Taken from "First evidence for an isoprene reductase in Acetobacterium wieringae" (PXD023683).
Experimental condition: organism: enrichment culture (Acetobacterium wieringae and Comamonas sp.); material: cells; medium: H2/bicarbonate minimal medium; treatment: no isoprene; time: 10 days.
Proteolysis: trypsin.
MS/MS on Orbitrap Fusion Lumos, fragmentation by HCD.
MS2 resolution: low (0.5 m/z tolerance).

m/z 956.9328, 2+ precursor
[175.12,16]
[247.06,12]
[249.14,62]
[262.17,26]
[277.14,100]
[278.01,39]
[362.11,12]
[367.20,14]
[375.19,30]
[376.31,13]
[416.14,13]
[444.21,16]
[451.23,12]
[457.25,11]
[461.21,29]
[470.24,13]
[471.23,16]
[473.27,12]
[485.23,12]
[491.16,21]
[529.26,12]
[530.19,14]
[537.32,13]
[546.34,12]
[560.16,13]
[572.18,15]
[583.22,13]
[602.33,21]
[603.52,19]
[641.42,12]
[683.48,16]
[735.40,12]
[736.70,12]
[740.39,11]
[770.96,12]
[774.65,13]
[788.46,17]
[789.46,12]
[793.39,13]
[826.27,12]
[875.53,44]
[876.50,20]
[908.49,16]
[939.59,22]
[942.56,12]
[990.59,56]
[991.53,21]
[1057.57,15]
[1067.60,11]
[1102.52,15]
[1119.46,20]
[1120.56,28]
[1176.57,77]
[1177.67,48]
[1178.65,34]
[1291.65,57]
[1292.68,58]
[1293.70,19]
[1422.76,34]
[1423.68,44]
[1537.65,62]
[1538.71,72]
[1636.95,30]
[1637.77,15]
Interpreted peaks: 175.12 y1 +R; 262.17 y2 +S; 375.19 y3 +I; 602.33 y5 +NL; 788.46 y7 +SV; 875.53 y8 +S; 990.59 y9 +D; 1119.46 y10 +E; 1176.57 y11 +G; 1291.65 y12 +D; 1422.76 y13 +M; 1537.65 y14 +D; 1636.95 y15 +V; 277.14 b2 +FE; 491.16 b4 +VD; 1538.71 b14; 470.24 y4-H2O; 471.23 y4-NH3; 683.48 y6-H2O; 1102.52 y10-NH3; 473.27 b4-H2O; 249.14 a2; 876.50 y8 isotope; 991.53 y9 isotope; 1177.67 y11 isotope; 1292.68 y12 isotope; 1637.77 y15 isotope
Interpretation: FEVDMDGEDSSVNLISR, very high
Mods: none
Molecular formula: C79H125N21O32S
Precursor error: -0.5 ppm
Intensity explained: 62%
Bond coverage: 13 of 16
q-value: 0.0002
Measured neutral mass: 1911.851 Da